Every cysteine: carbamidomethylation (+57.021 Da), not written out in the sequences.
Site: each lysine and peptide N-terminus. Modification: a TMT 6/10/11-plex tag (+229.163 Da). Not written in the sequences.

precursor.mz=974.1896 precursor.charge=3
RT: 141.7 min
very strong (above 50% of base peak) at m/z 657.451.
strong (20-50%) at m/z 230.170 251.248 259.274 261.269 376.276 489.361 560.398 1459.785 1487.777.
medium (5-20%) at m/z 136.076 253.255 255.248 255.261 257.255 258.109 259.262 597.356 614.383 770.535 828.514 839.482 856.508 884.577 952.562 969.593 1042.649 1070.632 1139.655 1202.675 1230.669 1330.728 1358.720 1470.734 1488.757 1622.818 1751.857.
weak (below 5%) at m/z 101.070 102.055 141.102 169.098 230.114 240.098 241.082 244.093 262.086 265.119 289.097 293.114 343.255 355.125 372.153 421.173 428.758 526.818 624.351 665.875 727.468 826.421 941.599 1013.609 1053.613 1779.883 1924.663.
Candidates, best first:
- LRDIEITCQEYEQENLPALK: 0.99
Precursor error: +1.8 ppm | Share of listed intensity explained: 71% | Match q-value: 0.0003 | Protein match: Microtubule-associated protein RP/EB family member 1 (MGAL_10B003077, A0A8B6D1I6)
Fragment annotation:
y(4)+: 657.451
y(1)+: 376.276
b(10)+: 1487.777
y(2)+: 489.361
cleaved tag: 230.170
y(3)+: 560.398
a(10)+: 1459.785
b(5)+: 856.508
b(9)+: 1358.720
a(8)+: 1202.675
b(5)-NH3+: 839.482
Y immonium: 136.076
internal-QE: 258.109
b(3)+: 614.383
b(6)+: 969.593
y(5)+: 770.535
b(7)+: 1070.632
b(8)+: 1230.669
b(6)-NH3+: 952.562
y(6)+: 884.577
a(7)+: 1042.649
b(3)-NH3+: 597.356
a(5)+: 828.514
a(9)+: 1330.728
b(10)-NH3+: 1470.734
internal-QE-H2O: 240.098
b(5)++: 428.758
internal-EY-CO: 265.119
Q immonium: 101.070
internal-QE-CO: 230.114
b(12)+: 1779.883
internal-EN: 244.093
internal-CQ: 289.097
internal-PA-CO: 141.102
internal-QEN: 372.153
internal-TC: 262.086
b(7)-NH3+: 1053.613
E immonium: 102.055
a(6)+: 941.599
b(4)+: 727.468
internal-PA: 169.098
b(1)+: 343.255
internal-EY: 293.114
internal-QEY: 421.173
b(7)-H2O++: 526.818

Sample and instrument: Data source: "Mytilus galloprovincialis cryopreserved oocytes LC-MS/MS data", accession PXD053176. The sample material stems from Mytilus galloprovincialis. Sample conditions: material: oocytes; multiplexed conditions: seawater control, DMSO 1.5 M, ethylene glycol 1.5 M, each cryoprotectant with flash freezing or monitored slow freezing; fraction: 4. The digest was prepared with trypsin. For these measurements the instrument was LTQ Orbitrap Elite.